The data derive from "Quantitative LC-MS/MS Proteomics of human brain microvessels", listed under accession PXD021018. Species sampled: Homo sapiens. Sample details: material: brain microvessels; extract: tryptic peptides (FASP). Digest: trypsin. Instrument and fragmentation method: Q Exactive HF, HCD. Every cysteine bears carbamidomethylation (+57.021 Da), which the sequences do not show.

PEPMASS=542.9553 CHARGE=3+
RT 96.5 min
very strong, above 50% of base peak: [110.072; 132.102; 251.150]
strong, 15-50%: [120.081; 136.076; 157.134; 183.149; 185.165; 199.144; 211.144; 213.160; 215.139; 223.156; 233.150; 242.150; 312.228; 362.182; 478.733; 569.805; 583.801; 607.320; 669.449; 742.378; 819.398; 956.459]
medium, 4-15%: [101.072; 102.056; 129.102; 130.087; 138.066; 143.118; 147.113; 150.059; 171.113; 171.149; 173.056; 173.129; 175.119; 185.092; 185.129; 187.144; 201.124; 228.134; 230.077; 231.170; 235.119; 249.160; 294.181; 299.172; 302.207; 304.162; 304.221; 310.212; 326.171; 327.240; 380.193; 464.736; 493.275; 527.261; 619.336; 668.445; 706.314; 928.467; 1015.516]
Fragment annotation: 132.102 (y1 +L), 233.150 (y2 +T), 251.150 (b2 +HL), 380.193 (b3 +E), 493.275 (b4 +I), 607.320 (b5 +N), 304.162 (b5++), 819.398 (b7 +PD), 956.459 (b8 +H), 478.733 (b8++), 527.261 (b9++ +P), 583.801 (b10++ +I), 215.139 (y2-H2O), 362.182 (b3-H2O), 223.156 (a2), 928.467 (a8), 183.149 (PI-CO internal), 185.165 (IV-CO internal), 211.144 (PI internal), 213.160 (IV internal), 228.134 (IN internal), 235.119 (HP internal), 310.212 (PIV internal), 102.056 (imm E), 110.072 (imm H)
Shortlist:
- HLEINPDHPIVETL, confident, 99%
Chemical formula: C73H115N19O23
Intensity explained: 61%
Bonds covered: 10 of 13
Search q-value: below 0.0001
Protein's organism: Homo sapiens
Peptide ends: one end was not made by the enzyme
Stretches of unproven order: H1-L2, P6-D7, V11-E12